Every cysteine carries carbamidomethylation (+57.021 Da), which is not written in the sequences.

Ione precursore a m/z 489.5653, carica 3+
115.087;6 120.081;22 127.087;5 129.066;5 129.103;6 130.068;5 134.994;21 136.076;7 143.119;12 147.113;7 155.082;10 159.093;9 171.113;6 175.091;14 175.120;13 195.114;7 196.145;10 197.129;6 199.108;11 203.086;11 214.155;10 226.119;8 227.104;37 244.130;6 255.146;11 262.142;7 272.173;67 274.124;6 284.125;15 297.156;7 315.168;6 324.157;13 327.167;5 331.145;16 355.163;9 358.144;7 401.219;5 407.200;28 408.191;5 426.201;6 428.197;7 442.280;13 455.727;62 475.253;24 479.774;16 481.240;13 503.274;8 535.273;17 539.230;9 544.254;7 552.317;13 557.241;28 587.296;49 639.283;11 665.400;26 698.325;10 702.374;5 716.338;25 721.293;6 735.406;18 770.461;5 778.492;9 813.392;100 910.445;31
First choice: MAAGPEPPEWEPR
Est. probability: 99%
Close rivals: none found
Modified residues: none
Molecular formula: C65H95N17O20S
Theoretical neutral mass: 1465.6660 Da
Error: +5.5 ppm
Bond coverage: 11 of 12
Source protein: E3 ubiquitin-protein ligase RNF187 (RNF187, Q5TA31)
Neutral mass: 1465.674 Da
Residues whose order the peaks leave open: M1-A2
Explained peaks: 175.12: y1, 272.17: y2, 401.22: y3, 587.30: y4, 716.34: y5, 813.39: y6, 407.20: y6^2+, 910.45: y7, 455.73: y7^2+, 203.09: b2, 274.12: b3, 331.15: b4, 428.20: b5, 557.24: b6, 255.15: y2-17, 698.33: y5-18, 539.23: b6-18, 175.09: a2, 127.09: internal GP-28, 129.07: internal AG, 155.08: internal GP, 195.11: internal PP, 199.11: internal PE-28, 226.12: internal AGP, 227.10: internal PE, 284.13: internal GPE, 297.16: internal AAGP, 324.16: internal PEP, 355.16: internal AGPE, 639.28: internal PPEWE, 159.09: Imm-W

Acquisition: Organism(s): Homo sapiens. Protein digestion was performed with trypsin. The peptide ions were fragmented by HCD.